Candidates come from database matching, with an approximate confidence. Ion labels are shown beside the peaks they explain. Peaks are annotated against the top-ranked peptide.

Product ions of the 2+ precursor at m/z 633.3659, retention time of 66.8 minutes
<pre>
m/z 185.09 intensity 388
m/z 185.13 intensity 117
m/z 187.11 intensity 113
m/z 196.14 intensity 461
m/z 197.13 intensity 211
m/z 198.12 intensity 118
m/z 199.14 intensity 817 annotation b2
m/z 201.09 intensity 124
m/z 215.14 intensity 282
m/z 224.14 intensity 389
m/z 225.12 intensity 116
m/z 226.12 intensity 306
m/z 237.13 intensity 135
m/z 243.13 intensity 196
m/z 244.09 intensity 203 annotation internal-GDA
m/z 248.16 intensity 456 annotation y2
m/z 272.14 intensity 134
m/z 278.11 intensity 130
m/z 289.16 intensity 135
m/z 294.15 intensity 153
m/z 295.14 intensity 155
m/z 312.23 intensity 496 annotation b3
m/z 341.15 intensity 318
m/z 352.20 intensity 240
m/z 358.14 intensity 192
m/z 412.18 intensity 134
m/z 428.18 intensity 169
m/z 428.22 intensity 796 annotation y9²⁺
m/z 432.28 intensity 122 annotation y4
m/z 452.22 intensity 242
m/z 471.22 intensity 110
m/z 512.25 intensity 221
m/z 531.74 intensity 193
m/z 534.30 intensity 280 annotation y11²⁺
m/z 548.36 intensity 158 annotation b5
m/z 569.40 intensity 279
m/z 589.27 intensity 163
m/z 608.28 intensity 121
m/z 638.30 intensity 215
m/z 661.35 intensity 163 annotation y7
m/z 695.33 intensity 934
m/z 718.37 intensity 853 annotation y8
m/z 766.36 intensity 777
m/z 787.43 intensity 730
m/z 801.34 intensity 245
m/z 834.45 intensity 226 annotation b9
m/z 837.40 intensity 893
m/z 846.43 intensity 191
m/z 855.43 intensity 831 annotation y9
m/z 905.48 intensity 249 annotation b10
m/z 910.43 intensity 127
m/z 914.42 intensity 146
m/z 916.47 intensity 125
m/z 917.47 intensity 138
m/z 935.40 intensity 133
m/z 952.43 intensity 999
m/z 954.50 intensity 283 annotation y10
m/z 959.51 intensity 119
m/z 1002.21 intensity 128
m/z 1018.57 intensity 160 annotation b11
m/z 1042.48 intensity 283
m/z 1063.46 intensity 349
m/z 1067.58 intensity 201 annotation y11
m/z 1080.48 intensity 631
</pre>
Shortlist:
- VVIVHGGGDAITK	near certain
Modified residues: none | Monoisotopic mass: 1264.7139 Da | Mass error: +2.6 ppm | Share of listed intensity explained: 32% | From protein: Acetylglutamate kinase (argB, P59297) | Position in protein: 49-61 | Neutral mass: 1264.717 Da | Order not shown by the fragments: G7-D9, T12-K13
Probably co-isolated: SPQDAAGWYNR/2 at m/z 632.79, with 185.09 [b2], 289.16 [y2], 452.22 [y3], 638.30 [y4], 695.33 [y5], 766.36 [y6], 837.40 [y7], 952.43 [y8], 1080.48 [y9]

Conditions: The origin of the sample is Chlorobaculum tepidum TLS. Sample conditions: material: whole cell lysate; time: 40 hours post incubation. Proteins were proteolysed with trypsin. Peptides were fragmented with HCD.